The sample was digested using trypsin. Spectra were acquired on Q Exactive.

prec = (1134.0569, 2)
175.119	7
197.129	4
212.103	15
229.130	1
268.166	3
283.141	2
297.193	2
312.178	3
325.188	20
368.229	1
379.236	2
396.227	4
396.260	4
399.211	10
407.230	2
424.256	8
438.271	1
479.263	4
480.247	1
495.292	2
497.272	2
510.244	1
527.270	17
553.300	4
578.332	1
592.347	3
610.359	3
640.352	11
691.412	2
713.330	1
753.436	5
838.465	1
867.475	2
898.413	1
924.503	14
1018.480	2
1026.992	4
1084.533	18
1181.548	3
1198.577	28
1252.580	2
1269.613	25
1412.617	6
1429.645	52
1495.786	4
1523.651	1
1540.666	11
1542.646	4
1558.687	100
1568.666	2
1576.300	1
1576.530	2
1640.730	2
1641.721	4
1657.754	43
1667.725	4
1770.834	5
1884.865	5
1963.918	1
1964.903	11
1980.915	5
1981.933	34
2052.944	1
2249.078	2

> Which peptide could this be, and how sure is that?
  LTAPNLVEC(+57.02)ANC(+57.02)GNLIQSHR - 99%

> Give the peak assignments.
175.12 y1 | 312.18 y2 | 399.21 y3 | 527.27 y4 | 640.35 y5 | 753.44 y6 | 867.48 y7 | 924.50 y8 | 1084.53 y9 | 1198.58 y10 | 1269.61 y11 | 1429.65 y12 | 1558.69 y13 | 1657.75 y14 | 1770.83 y15 | 1981.93 y17 | 1026.99 y18^2+ | 497.27 b5 | 610.36 b6 | 838.47 b8 | 510.24 y4-NH3 | 1181.55 y10-NH3 | 1252.58 y11-NH3 | 1412.62 y12-NH3 | 1540.67 y13-H2O | 1640.73 y14-NH3 | 1963.92 y17-H2O | 1964.90 y17-NH3 | 1018.48 y18-NH3^2+ | 197.13 b2-H2O | 268.17 b3-H2O | 479.26 b5-H2O | 480.25 b5-NH3 | 592.35 b6-H2O | 691.41 b7-H2O | 212.10 internal PN | 283.14 internal APN | 325.19 internal PNL | 396.23 internal APNL | 424.26 internal PNLV | 553.30 internal PNLVE | 713.33 internal PNLVEC(+57.02) | 1641.72 y14-NH3 iso1

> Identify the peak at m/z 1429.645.
m/z 1429.645 = y12; the last 12 residues (CANCGNLIQSHR), charge 1+.

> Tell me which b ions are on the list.
b5, b6 and b8.